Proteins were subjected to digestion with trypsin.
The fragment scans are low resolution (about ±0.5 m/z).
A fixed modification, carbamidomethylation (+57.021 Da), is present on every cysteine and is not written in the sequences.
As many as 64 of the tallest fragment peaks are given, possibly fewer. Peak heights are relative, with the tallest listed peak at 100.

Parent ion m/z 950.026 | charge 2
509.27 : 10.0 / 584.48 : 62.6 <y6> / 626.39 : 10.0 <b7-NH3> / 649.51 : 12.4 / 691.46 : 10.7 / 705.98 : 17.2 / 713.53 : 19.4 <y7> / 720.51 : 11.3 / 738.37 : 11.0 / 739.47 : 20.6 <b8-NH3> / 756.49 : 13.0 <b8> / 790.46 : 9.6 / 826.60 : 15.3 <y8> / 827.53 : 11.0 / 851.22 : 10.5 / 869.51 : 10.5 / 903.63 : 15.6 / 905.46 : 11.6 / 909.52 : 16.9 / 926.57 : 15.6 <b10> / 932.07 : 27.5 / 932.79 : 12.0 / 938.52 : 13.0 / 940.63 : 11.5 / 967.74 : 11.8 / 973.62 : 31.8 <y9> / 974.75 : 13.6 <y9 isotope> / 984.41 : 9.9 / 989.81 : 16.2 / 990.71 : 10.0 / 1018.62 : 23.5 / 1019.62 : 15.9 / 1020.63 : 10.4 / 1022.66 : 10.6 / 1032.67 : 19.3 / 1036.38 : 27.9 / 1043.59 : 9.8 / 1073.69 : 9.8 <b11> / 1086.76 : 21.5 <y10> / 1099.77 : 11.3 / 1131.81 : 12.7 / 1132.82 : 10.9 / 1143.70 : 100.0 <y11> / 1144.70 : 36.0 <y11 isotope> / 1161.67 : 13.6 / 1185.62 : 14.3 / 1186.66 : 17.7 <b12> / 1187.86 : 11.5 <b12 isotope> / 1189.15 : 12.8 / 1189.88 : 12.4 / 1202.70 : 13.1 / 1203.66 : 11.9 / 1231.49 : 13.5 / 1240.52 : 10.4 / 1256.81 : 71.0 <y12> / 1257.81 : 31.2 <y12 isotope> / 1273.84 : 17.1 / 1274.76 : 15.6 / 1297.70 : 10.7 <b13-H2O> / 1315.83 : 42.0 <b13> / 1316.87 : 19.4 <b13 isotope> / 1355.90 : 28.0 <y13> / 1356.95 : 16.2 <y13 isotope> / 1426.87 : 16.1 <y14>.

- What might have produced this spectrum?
  STGNLAVLGIM[Oxidation]LEPGGLIK (confident)

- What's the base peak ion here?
  m/z 1143.70 is labelled y11, which refers to the last 11 residues (GIMLEPGGLIK), charge 1+.

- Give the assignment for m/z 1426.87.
  At m/z 1426.87 the ion is y14, which denotes the last 14 residues (AVLGIMLEPGGLIK), charge 1+.